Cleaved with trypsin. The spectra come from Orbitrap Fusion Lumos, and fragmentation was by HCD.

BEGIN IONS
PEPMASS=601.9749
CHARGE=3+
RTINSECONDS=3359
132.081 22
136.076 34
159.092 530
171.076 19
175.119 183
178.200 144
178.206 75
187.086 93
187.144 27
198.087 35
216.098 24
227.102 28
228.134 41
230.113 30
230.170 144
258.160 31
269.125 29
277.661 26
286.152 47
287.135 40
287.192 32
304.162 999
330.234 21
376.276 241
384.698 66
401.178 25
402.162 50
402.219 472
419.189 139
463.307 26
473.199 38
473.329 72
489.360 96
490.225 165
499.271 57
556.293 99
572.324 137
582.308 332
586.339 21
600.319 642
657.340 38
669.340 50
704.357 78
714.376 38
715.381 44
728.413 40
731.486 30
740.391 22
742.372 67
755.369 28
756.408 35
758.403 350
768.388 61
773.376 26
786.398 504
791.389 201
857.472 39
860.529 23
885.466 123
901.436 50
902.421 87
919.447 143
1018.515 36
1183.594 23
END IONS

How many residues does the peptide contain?
A total of 14 residues.

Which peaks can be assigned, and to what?
y1 +R = 175.119; y2 +E = 304.162; y3 +N[+0.9840] = 419.189; y4 +A = 490.225; y6 +TI = 704.357; y7 +S = 791.389; y8 +Q = 919.447; y9 +V = 1018.515; b1 +[+229.1629]-G = 287.192; b2 +D = 402.219; b3 +P = 499.271; b4 +T = 600.319; b5 +W = 786.398; b6 +V = 885.466; y2-H2O = 286.152; y2-NH3 = 287.135; y3-H2O = 401.178; y3-NH3 = 402.162; y4-NH3 = 473.199; y7-H2O = 773.376; y8-H2O = 901.436; y8-NH3 = 902.421; b4-H2O = 582.308; b5-H2O = 768.388; b9-H2O = 1183.594; a4 = 572.324; a5 = 758.403; a6 = 857.472; QS-H2O internal = 198.087; QS internal = 216.098; VQ internal = 228.134; immonium W = 159.092; intact tag = 230.170

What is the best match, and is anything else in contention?
[+229.1629]-GDPTWVQSTIAN[+0.9840]ER
Reliability: 0.99

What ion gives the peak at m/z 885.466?
At m/z 885.466 the ion is b6, which denotes the first 6 residues (GDPTWV), charge 1+.

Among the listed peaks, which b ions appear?
b1, b2, b3, b4, b5 and b6.

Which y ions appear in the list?
y1, y2, y3, y4, y6, y7, y8 and y9.

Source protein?
Sulfotransferase 2A8 (Sult2a8, Q8BGL3), residues 61 to 74.